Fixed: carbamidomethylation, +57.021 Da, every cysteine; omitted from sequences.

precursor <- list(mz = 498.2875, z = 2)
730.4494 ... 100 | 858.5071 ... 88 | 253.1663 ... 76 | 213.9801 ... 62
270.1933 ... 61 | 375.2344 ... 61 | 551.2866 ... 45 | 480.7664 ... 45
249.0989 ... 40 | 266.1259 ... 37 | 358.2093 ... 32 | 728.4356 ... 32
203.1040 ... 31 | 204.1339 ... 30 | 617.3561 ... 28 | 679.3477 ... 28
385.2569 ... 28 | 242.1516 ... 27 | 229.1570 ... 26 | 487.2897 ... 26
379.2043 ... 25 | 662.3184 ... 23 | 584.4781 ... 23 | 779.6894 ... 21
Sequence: HQLLEK(lac)R
Conf.: medium
Alternative assignments: none found
Precursor neutral mass: 994.560 Da
Assigned peaks: int(QL) at 242.1516; b2-17 at 249.0989; b2 at 266.1259; y2-17 at 358.2093; y2 at 375.2344; b3 at 379.2043; y4 at 617.3561; y5 at 730.4494; y6 at 858.5071

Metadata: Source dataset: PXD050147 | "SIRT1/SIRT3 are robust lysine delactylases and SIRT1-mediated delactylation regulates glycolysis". The sample originates from Homo sapiens. Proteins were subjected to digestion with trypsin. Setup: Q Exactive HF, HCD.